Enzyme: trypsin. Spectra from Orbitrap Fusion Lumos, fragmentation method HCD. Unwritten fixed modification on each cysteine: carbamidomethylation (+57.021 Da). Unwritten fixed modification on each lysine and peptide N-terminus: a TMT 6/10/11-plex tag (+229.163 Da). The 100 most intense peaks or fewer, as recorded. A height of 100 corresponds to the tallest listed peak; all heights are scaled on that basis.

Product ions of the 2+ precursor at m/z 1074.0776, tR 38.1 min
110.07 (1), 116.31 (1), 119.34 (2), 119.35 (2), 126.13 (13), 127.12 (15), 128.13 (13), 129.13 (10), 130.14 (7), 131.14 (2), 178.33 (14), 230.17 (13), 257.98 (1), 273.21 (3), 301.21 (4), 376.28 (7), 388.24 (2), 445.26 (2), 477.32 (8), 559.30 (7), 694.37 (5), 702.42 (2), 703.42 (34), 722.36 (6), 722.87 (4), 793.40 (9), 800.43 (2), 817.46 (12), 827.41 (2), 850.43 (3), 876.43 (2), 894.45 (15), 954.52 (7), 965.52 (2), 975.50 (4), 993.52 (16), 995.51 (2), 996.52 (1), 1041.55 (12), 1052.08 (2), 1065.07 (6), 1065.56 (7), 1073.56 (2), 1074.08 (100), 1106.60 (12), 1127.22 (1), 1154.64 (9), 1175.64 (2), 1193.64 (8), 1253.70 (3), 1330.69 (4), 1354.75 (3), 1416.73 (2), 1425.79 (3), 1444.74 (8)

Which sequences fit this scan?
- ASGNYATVISHNPETK (firm)

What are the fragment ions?
110.07 -> imm(H) | 126.13 -> reporter | 127.12 -> reporter | 128.13 -> reporter | 129.13 -> reporter | 130.14 -> reporter | 131.14 -> reporter | 230.17 -> intact tag | 273.21 -> a1 | 301.21 -> b1 | 376.28 -> y1 | 388.24 -> b2 | 445.26 -> b3 | 477.32 -> y2 | 559.30 -> b4 | 694.37 -> a5 | 703.42 -> y4 | 722.36 -> b5 | 722.87 -> b12++ | 793.40 -> b6 | 800.43 -> y5-NH3 | 817.46 -> y5 | 827.41 -> b14-NH3++ | 894.45 -> b7 | 954.52 -> y6 | 965.52 -> a8 | 975.50 -> b8-H2O | 993.52 -> b8 | 1041.55 -> y7 | 1065.07 -> parent-H2O++ | 1065.56 -> parent-H2O++ 13C | 1074.08 -> parent++ | 1106.60 -> b9 | 1154.64 -> y8 | 1175.64 -> b10-H2O | 1193.64 -> b10 | 1253.70 -> y9 | 1330.69 -> b11 | 1354.75 -> y10 | 1425.79 -> y11 | 1444.74 -> b12

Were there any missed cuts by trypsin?
None.

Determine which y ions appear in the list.
y1, y2, y4, y5, y6, y7, y8, y9, y10 and y11.